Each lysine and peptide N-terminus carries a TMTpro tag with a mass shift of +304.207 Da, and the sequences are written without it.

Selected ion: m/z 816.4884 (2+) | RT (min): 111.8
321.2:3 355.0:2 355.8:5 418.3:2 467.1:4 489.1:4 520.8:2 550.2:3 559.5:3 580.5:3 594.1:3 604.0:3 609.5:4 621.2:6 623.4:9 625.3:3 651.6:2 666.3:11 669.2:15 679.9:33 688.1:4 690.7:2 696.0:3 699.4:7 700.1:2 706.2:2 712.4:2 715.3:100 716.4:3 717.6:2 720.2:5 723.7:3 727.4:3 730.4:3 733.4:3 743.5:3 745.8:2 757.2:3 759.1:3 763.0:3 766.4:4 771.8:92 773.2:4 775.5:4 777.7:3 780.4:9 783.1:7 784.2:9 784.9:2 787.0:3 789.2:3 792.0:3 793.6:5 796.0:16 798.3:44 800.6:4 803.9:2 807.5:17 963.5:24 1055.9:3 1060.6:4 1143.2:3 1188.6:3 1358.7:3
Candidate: LAPITYPQGLALA, probability 90%
Mods: only the fixed ones; Error: +0.2 ppm; Share of listed intensity explained: 14%; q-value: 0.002; Protein: Ras-related C3 botulinum toxin substrate 2 (RAC2, P15153); Organism: Homo sapiens; Neutral mass: 1630.962 Da; Termini: one end was not made by the enzyme
Interpreted peaks: 418.3 -> b1, 669.2 -> y7, 699.4 -> b4, 807.5 -> prec-H2O^2+, 963.5 -> b6, 1060.6 -> b7, 1188.6 -> b8, 1358.7 -> b10

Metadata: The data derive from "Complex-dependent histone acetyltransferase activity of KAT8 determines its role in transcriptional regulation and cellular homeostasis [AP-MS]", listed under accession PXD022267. Species of origin: Homo sapiens. Recorded for this sample: strain: THP-1; material: cells, anti-FLAG immunoprecipitate; treatment: anti-FLAG pull-down; mixed bait: parental, FLAG-KANSL2, FLAG-KANSL3, FLAG-KAT8. Digestion of the proteins employed trypsin. The instrument was Orbitrap Fusion Lumos, and the fragmentation method was CID. Low-resolution MS/MS; allow 0.5 m/z on fragment masses.